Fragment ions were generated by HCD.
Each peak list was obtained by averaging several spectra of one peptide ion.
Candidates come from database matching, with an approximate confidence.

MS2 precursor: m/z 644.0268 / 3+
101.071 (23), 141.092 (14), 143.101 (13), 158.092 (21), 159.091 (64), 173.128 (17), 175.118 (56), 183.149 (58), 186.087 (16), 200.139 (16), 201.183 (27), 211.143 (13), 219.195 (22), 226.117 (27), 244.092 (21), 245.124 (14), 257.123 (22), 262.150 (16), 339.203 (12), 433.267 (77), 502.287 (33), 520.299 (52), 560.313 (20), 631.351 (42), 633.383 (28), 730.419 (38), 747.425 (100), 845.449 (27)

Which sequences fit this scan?
[iTRAQ8plex]-QSLNPLQDVAANISR
Reliability: secure

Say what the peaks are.
mz,ion
175.12,y1+
262.15,y2+
560.31,y5+
631.35,y6+
730.42,y7+
845.45,y8+
433.27,b1+
520.30,b2+
633.38,b3+
747.43,b4+
158.09,y1-NH3+
245.12,y2-NH3+
502.29,b2-H2O+
183.15,PL-CO internal
186.09,AN internal
211.14,PL internal
244.09,QD internal
257.12,AAN internal
339.20,PLQ internal
101.07,Q immonium

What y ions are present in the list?
y1, y2, y5, y6, y7 and y8.

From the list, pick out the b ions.
b1, b2, b3 and b4.

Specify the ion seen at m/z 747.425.
Peak at m/z 747.425, assigned b4+: the first 4 residues (QSLN), charge 1+.